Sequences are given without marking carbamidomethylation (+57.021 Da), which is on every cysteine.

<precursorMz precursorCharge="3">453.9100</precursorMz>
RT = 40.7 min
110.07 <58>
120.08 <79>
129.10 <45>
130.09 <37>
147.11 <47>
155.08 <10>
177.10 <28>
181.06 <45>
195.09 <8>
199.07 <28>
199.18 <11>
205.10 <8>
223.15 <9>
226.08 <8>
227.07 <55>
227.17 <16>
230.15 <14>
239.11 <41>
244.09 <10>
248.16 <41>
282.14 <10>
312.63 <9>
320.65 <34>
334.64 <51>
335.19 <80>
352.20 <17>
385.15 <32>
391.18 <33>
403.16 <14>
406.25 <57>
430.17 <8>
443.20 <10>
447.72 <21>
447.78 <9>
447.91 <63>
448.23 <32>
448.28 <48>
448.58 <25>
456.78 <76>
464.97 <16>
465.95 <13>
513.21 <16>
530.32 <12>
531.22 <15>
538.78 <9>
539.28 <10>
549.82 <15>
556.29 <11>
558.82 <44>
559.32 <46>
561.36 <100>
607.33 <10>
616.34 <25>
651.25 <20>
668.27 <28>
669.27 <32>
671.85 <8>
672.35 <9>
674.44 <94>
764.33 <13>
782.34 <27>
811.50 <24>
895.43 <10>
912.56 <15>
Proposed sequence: QDGFTHILLSTK 0.90
Modified residues: none
Elemental formula: C61H98N16O19
Calculated mass: 1358.7194 Da
Precursor error: -8.3 ppm
Protein's organism: Homo sapiens
Order taken from the database: none
Annotation:
147.11: y1
248.16: y2
335.19: y3
448.28: y4
561.36: y5
674.44: y6
811.50: y7
406.25: y7^2
456.78: y8^2
530.32: y9^2
558.82: y10^2
616.34: y11^2
244.09: b2
129.10: y1-H2O
130.09: y1-NH3
230.15: y2-H2O
447.78: y8-H2O^2
549.82: y10-H2O^2
607.33: y11-H2O^2
226.08: b2-H2O
227.07: b2-NH3
430.17: b4-H2O
531.22: b5-H2O
668.27: b6-H2O
669.27: b6-NH3
334.64: b6-H2O^2
782.34: b7-NH3
391.18: b7-H2O^2
895.43: b8-NH3
447.72: b8-H2O^2
447.91: precursor-H2O^3
448.23: precursor-NH3^3
177.10: internal GF-CO
199.18: internal IL-CO
205.10: internal GF
227.17: internal IL
239.11: internal TH
352.20: internal THI
443.20: internal GFTH
110.07: immonium H
120.08: immonium F
559.32: y10^2 M+1

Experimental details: Sample source (organism): Homo sapiens. enzyme=trypsin. Fragmentation was carried out by HCD.